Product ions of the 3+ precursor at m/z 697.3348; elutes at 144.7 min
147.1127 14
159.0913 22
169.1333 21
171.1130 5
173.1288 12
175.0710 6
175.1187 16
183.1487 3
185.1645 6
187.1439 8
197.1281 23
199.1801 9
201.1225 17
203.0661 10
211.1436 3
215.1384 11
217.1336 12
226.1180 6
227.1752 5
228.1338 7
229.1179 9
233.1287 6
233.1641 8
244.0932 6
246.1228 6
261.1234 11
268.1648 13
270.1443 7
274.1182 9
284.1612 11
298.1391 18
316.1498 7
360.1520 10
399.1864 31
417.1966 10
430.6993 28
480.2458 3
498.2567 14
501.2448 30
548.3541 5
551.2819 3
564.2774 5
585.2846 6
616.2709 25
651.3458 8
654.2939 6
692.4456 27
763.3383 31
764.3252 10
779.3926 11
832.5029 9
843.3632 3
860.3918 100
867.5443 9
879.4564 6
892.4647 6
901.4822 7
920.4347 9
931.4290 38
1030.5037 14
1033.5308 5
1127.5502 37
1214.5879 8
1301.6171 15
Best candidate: DSLTVSWSSPVAPFDYYR
Assignment confidence: 99%
Calculated monoisotopic mass: 2088.9793 Da
Precursor mass error: +1.6 ppm
Explained intensity: 72%
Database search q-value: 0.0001
Order not fixed by the main ion series: D1-S2, V5-W7
Assignments: imm. W at 159.0913; int PV-28 at 169.1333; int VA at 171.1130; int SL-28 at 173.1288; a(2) at 175.0710; y(1) at 175.1187; int LT-28 at 187.1439; int PV at 197.1281; int SL at 201.1225; b(2) at 203.0661; int LT at 215.1384; int SW-28 at 246.1228; int PVA at 268.1648; int SW at 274.1182; int SPV at 284.1612; b(3)-18 at 298.1391; b(3) at 316.1498; int PFD at 360.1520; b(4)-18 at 399.1864; b(4) at 417.1966; y(6)^2 at 430.6993; b(5)-18 at 498.2567; y(3) at 501.2448; y(9)^2 at 564.2774; b(6)-18 at 585.2846; y(4) at 616.2709; y(5) at 763.3383; y(6)-17 at 843.3632; y(6) at 860.3918; y(7) at 931.4290; y(8) at 1030.5037; y(9) at 1127.5502; y(10) at 1214.5879; y(11) at 1301.6171

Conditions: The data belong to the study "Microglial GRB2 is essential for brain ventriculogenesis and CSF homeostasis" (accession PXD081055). Sample source (organism): Mus musculus. Sample conditions: material: whole brain; genotype: microglia-specific Grb2 knockout (Cx3cr1-Cre Grb2 fl/fl); health: hydrocephalus. Proteins were proteolysed with trypsin. Acquisition: HCD on Q Exactive Plus.